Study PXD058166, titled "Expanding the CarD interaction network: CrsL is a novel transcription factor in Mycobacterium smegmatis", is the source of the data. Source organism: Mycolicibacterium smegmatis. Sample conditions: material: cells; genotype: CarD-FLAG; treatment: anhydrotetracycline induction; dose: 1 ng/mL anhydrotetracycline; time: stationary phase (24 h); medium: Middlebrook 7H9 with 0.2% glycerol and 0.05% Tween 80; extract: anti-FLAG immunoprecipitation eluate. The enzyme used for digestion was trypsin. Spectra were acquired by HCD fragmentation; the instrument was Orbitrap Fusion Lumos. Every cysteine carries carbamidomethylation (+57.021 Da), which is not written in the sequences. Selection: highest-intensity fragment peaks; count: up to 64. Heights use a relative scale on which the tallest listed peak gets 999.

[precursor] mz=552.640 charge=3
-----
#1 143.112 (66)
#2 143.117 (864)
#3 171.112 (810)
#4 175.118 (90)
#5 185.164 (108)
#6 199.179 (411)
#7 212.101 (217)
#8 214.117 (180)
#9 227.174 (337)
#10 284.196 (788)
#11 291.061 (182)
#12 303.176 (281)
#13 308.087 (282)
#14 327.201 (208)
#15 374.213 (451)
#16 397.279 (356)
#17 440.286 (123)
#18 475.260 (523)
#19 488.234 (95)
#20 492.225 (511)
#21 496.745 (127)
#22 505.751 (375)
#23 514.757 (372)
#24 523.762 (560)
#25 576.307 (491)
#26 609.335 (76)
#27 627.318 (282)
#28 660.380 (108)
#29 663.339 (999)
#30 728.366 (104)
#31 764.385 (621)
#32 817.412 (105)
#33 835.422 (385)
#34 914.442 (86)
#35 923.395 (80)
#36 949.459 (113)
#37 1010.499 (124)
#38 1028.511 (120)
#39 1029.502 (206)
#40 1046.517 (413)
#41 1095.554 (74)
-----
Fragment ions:
| m/z | ion |
|---|---|
| 175.118 | y1 +R |
| 303.176 | y3 +AG |
| 374.213 | y4 +A |
| 475.260 | y5 +T |
| 576.307 | y6 +T |
| 663.339 | y7 +S |
| 764.385 | y8 +T |
| 835.422 | y9 +A |
| 949.459 | y10 +N |
| 1046.517 | y11 +P |
| 523.762 | y11^2 |
| 171.112 | b2 +AV |
| 284.196 | b3 +L |
| 397.279 | b4 +I |
| 817.412 | y9-18 |
| 1028.511 | y11-18 |
| 514.757 | y11-18^2 |
| 143.117 | a2 |
| 199.179 | int LI-28 |
| 212.101 | int NP |
| 214.117 | int VN |
| 227.174 | int LI |
| 327.201 | int IVN |
| 440.286 | int LIVN |
Rank 1: AVLIVNPNATSTTAAGR [0.99]
Calculated monoisotopic mass: 1654.9002 Da | Share of listed intensity explained: 77% | Cleavages seen: 13 of 16 | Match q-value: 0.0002 | Source protein: Diacylglycerol kinase catalytic region (MSMEI_1879, I7G5B6) | Protein's organism: Mycolicibacterium smegmatis | Measured neutral mass: 1654.898 Da